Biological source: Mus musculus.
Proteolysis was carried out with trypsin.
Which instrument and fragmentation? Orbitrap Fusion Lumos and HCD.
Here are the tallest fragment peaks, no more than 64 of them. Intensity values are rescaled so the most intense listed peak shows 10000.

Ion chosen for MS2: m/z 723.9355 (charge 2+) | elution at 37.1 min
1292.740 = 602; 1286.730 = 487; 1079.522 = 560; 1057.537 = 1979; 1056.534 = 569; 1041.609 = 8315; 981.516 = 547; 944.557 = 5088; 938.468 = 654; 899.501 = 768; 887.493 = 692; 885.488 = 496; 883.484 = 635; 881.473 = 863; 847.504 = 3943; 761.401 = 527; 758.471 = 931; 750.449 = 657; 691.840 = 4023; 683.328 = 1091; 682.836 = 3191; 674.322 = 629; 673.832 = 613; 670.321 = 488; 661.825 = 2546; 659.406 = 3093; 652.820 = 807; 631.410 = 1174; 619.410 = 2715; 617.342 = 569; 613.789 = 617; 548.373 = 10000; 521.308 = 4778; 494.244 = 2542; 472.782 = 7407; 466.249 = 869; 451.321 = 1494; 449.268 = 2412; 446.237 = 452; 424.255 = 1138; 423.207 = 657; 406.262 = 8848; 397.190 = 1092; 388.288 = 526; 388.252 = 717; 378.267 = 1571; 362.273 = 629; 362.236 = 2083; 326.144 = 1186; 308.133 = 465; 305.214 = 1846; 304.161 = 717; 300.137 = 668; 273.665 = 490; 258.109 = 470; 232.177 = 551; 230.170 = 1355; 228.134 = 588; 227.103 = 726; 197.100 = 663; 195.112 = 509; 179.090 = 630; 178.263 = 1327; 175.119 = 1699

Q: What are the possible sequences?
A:
1. (tmtpro)-TPPPMAPK(tmtpro) (0.99)

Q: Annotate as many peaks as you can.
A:
| m/z | ion |
|---|---|
| 548.373 | y2 |
| 406.262 | b1 |
| 1041.609 | y7 |
| 472.782 | y6++ |
| 944.557 | y6 |
| 521.308 | y7++ |
| 847.504 | y5 |
| 619.410 | y3 |
| 494.244 | int(PPPMA) |
| 305.214 | cleaved tag |
| 378.267 | a1 |
| 451.321 | y1 |
| 424.255 | y5++ |
| 397.190 | int(PPMA) |
| 899.501 | b6 |
| 300.137 | int(PMA) |
| 423.207 | int(PPPM) |
| 750.449 | y4 |
| 195.112 | int(PP) |

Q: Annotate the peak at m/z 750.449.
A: The peak at m/z 750.449 comes from y4, that is, the last 4 residues (MAPK), charge 1+.

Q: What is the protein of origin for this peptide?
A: Synaptopodin 2-like protein (Synpo2l, Q8BWB1), residues 702 to 709.

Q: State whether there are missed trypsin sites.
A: None were missed.

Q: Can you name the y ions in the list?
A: y1, y2, y3, y4, y5, y6 and y7.